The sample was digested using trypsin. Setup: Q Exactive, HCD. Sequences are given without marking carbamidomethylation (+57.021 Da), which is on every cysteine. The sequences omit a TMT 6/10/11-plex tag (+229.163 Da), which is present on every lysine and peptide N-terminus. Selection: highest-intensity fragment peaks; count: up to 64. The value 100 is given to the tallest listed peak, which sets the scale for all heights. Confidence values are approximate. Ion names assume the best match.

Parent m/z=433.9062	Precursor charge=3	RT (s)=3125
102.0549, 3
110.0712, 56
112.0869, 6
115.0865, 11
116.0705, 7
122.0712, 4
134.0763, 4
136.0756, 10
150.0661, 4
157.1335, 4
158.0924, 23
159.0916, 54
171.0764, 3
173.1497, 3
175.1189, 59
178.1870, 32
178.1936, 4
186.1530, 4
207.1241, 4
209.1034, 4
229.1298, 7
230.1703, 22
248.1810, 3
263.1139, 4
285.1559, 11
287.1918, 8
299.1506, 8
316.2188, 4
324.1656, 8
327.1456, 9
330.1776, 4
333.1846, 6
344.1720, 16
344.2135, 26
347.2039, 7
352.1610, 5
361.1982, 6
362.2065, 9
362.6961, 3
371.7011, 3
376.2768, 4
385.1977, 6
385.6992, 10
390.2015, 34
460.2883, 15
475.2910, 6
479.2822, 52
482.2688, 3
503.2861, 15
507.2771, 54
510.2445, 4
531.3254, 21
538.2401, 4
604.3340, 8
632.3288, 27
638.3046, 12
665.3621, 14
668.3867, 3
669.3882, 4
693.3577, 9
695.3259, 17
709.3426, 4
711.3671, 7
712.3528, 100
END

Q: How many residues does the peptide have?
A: The peptide has 9 residues.

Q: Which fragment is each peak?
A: 175.12 = y1 +R, 347.20 = y3 +TA, 460.29 = y4 +L, 531.33 = y5 +A, 668.39 = y6 +H, 390.20 = b1 +C, 503.29 = b2 +L, 632.33 = b3 +E, 385.20 = b4(2+) +H, 158.09 = y1-NH3, 229.13 = y2-NH3, 330.18 = y3-NH3, 362.21 = a1, 475.29 = a2, 604.33 = a3, 102.05 = imm(E), 110.07 = imm(H), 112.09 = imm(R-NH3), 230.17 = whole tag

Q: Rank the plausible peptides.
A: {"CLEHALTAR": "very high, 99%"}